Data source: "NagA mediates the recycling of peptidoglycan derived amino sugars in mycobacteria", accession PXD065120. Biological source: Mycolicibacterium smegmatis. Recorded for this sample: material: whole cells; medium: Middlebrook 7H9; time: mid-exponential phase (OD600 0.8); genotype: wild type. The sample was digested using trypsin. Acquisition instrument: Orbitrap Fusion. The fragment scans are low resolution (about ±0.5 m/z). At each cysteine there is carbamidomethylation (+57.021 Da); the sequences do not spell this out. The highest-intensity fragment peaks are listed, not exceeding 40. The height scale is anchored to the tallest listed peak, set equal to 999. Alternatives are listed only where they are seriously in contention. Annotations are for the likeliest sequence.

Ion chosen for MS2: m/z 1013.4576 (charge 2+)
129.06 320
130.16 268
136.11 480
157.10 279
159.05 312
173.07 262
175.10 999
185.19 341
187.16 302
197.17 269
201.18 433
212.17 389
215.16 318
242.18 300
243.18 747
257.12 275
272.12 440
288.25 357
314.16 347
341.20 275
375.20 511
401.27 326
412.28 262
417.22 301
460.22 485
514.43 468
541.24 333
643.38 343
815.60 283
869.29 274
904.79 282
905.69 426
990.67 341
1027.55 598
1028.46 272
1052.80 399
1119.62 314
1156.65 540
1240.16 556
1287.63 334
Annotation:
y1+: 175.10
y9+: 1027.55
y10+: 1156.65
y4+: 460.22
imm Y: 136.11
y9++: 514.43
y11+: 1287.63
a5+: 417.22
y7+: 815.60
y1-H2O+: 157.10
b3+: 257.12
y9+ iso1: 1028.46
Match: AQGMGMYMEPDEILDVAR (0.90)
Modified residues: none; Elemental formula: C85H136N22O29S3; Bond coverage: 7 of 17; Order not shown by the fragments: A1-G3, M4-Y7, P10-D11, E12-L14, D15-A17